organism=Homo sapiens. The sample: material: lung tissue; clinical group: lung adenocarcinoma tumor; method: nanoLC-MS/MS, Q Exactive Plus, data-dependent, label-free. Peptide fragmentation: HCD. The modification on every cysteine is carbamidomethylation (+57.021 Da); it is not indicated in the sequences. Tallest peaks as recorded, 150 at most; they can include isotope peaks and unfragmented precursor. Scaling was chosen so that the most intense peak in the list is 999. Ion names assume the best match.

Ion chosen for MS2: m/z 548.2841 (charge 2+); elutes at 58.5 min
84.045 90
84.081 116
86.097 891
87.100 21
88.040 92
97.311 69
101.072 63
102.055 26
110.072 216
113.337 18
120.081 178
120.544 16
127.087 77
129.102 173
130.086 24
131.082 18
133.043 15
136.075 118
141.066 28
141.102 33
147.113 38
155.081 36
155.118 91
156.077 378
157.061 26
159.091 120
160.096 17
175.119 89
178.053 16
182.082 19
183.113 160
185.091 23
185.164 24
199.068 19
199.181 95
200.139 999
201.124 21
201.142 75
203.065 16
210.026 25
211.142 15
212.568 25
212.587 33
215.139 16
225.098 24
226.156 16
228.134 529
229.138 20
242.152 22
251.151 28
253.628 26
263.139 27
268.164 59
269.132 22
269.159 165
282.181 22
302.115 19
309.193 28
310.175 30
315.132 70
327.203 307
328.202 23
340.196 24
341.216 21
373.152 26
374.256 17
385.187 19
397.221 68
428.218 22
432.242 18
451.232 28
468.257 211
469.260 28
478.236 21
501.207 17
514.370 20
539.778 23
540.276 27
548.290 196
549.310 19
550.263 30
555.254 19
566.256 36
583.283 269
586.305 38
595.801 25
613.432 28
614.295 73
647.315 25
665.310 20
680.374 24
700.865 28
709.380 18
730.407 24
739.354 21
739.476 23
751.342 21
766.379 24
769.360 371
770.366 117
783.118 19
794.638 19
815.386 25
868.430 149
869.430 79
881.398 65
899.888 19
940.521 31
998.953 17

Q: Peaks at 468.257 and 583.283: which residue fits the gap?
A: The distance between the peaks is 115.026, which fits the residue mass of asparagine (N) with deamidation, 115.027.

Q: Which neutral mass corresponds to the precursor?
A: Neutral mass = 2 × (m/z − 1.00728) = 1094.554 Da.

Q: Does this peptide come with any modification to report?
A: Yes, deamidation on N5.

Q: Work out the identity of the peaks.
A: 156.077 y1; 269.159 y2; 340.196 y3; 397.221 y4; 468.257 y5; 583.283 y6; 769.360 y7; 385.187 y7++; 868.430 y8; 228.134 b2; 327.203 b3; 251.151 y2-H2O; 566.256 y6-NH3; 309.193 b3-H2O; 310.175 b3-NH3; 200.139 a2; 242.152 int. GAL; 302.115 int. WN[+0.9840]; 315.132 int. N[+0.9840]AGA; 373.152 int. WN[+0.9840]A; 86.097 imm L/I; 110.072 imm H; 159.091 imm W; 87.100 imm L/I isotope; 160.096 imm W isotope; 201.142 a2 isotope; 229.138 b2 isotope; 469.260 y5 isotope; 770.366 y7 isotope; 869.430 y8 isotope

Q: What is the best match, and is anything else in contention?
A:
1) NLVWN[+0.9840]AGALH [99%]

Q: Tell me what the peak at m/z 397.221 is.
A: The peak at m/z 397.221 is the ion y4, which here means the last 4 residues (GALH), charge 1+.

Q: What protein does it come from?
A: Collagen alpha-1(VI) chain (COL6A1, P12109), residues 83 to 92.